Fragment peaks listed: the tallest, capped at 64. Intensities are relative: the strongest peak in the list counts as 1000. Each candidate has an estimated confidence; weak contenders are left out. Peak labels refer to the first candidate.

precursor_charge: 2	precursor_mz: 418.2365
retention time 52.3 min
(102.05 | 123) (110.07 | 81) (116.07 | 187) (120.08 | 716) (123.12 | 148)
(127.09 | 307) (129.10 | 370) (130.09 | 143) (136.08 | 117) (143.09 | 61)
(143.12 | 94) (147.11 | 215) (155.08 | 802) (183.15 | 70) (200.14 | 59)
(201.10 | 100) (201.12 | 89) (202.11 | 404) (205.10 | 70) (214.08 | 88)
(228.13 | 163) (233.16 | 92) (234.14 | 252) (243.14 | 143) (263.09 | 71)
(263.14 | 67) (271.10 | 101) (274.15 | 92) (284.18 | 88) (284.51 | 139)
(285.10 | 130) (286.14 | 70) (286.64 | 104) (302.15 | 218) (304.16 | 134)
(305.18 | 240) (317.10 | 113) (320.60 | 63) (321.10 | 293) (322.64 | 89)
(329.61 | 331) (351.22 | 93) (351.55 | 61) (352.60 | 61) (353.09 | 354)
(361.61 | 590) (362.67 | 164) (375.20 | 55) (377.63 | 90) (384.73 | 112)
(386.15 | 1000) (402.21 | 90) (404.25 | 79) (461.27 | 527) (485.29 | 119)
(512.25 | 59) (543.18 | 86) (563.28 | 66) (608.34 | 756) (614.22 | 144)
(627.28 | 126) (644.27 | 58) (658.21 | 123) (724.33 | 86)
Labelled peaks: 120.08 [immonium F], 129.10 [y1-H2O], 130.09 [y1-NH3], 147.11 [y1], 200.14 [a3], 228.13 [b3], 234.14 [y2], 304.16 [FGV internal], 305.18 [y3], 375.20 [b4], 404.25 [y4], 461.27 [y5], 608.34 [y6]
Hits:
1) GGIFGVASK - secure, 99%
PTMs: none | Elemental formula: C38H62N10O11 | Taxon: Blautia producta | Observed mass: 834.458 Da

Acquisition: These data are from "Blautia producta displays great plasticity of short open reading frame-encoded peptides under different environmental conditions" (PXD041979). The origin of the sample is Blautia producta ATCC 27340 = DSM 2950. Conditions of this sample: strain: DSM 2950; genome: CP039126; material: cells; time: exponential phase; medium: YCFA; extract: low-molecular-weight fraction, basic depletion (ACN/TEAB). For digestion, trypsin was used. How were the ions fragmented? By HCD.